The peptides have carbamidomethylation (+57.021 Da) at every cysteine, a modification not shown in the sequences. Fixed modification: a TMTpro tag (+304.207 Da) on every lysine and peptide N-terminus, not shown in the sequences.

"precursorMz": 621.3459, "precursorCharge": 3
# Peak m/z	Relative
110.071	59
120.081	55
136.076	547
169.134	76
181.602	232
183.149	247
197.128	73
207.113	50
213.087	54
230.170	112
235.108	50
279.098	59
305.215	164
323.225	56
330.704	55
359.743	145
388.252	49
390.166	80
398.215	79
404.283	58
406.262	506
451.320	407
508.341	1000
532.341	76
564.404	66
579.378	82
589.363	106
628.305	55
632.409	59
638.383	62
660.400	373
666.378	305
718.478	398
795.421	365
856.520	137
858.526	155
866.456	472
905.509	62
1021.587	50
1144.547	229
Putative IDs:
1) TPYEAYDPIGK [very high]
Elemental formula: C74[13C]14H134N14[15N]4O25
Mass error: +2.2 ppm
Cleavages seen: 7 of 10
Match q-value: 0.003
Protein's organism: Mus musculus
Order not fixed by the main ion series: P2-Y3, Y6-D7, P8-I9
Fragment annotation: 136.076: immonium Y, 207.113: int(AY-CO), 213.087: int(DP), 235.108: int(AY), 279.098: int(YD), 305.215: whole tag, 359.743: y4++, 390.166: int(PYE), 406.262: b1, 451.320: y1, 508.341: y2, 638.383: a3, 666.378: b3, 718.478: y4, 795.421: b4, 866.456: b5, 1144.547: b7

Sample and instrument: Sample species: Mus musculus. The study develops a luminescence-based high-throughput assay for GLUT4 translocation and identifies a small-molecule insulin sensitizer that acts through Unc119 proteins, independently of PPAR. Proteomics samples were TMTpro 16-plex labelled, pooled and fractionated, so each run holds a mix of conditions. Conditions of this sample: multiplex: pooled TMTpro-16plex channels of mixed experimental conditions. Cleavage enzyme: trypsin. MS instrument: Orbitrap Eclipse | fragmentation: HCD.